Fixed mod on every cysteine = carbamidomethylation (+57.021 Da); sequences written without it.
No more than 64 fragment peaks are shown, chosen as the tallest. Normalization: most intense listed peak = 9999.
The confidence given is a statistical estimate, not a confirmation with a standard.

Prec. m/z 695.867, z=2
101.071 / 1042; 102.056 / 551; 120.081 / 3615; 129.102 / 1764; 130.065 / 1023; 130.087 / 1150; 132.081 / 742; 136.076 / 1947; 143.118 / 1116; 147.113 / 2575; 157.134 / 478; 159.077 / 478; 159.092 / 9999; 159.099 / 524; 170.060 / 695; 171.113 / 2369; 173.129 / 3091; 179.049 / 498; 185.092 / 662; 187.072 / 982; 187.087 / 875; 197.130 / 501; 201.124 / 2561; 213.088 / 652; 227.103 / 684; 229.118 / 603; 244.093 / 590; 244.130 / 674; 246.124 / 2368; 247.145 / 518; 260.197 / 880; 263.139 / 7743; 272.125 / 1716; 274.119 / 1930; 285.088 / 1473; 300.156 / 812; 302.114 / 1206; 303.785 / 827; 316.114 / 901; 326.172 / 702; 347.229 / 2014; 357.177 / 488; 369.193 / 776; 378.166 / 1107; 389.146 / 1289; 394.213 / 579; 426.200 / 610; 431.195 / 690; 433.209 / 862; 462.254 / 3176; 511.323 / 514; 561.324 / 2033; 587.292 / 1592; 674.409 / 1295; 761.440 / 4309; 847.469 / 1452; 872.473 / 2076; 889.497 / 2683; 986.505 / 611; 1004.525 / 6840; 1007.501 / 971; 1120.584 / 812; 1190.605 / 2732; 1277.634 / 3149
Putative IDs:
- ISWDQSLVDSLK [99%]
Modified residues: none | Explained intensity: 59% | Bonds covered: 11 of 11 | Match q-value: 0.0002 | Order not shown by the fragments: none
Ions assigned: 159.092 (imm W) | 1004.525 (y9) | 761.440 (y7) | 462.254 (y4) | 1277.634 (y11) | 173.129 (a2) | 1190.605 (y10) | 889.497 (y8) | 147.113 (y1) | 201.124 (b2) | 246.124 (SW-CO internal) | 872.473 (y8-NH3) | 561.324 (y5) | 347.229 (y3) | 274.119 (SW internal) | 129.102 (y1-H2O) | 587.292 (y10-NH3^2) | 674.409 (y6) | 389.146 (SWD internal) | 302.114 (WD internal) | 130.087 (y1-NH3) | 101.071 (imm Q) | 260.197 (y2) | 369.193 (b3-H2O) | 244.093 (DQ internal)

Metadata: The origin of the sample is Actinia fragacea. Recorded for this sample: extract: SDT buffer protein extract, trypsin digest. Digest: trypsin. Precursors were fragmented using HCD; instrument: Q Exactive HF.